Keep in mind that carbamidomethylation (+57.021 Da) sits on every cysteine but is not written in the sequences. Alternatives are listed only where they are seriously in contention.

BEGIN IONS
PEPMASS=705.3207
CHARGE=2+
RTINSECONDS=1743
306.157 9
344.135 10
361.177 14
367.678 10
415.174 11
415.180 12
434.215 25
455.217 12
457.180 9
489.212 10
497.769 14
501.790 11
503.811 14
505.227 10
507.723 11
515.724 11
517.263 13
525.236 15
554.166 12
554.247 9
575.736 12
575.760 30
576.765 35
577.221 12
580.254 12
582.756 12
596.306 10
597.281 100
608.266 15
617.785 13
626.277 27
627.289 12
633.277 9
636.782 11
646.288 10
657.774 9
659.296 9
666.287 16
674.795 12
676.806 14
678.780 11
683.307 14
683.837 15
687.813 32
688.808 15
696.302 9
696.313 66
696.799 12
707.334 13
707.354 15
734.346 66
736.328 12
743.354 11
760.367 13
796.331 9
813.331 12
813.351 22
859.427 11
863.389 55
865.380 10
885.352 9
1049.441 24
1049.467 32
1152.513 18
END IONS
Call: GTTTWEHYQMR
Probability: 0.99
Modified residues: none | Elemental formula: C61H88N18O19S | Mass error: +5.3 ppm | Bonds covered: 9 of 10 | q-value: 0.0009 | Organism: Candidatus Lokiarchaeum | Peptide ends: one end was not made by the enzyme
Explained peaks: 306.157 y2, 361.177 b4, 367.678 y5^2+, 434.215 y3, 525.236 y7^2+, 575.760 y8^2+, 580.254 y4-NH3, 597.281 y4, 626.277 y9^2+, 676.806 y10^2+, 696.313 prec-H2O^2+, 696.799 prec-NH3^2+, 734.346 y5, 813.351 b7, 863.389 y6, 1049.467 y7

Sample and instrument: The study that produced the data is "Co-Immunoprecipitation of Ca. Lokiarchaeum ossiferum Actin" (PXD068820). The sample comes from Candidatus Lokiarchaeum ossiferum. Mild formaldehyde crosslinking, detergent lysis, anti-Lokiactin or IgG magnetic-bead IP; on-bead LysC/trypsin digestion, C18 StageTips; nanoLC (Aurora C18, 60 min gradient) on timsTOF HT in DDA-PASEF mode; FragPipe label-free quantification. Experimental condition: material: formaldehyde-crosslinked cell lysate; treatment: IgG beads (control); extract: immunoprecipitation, on-bead digest. The proteins were cleaved with trypsin. MS/MS acquired on timsTOF HT.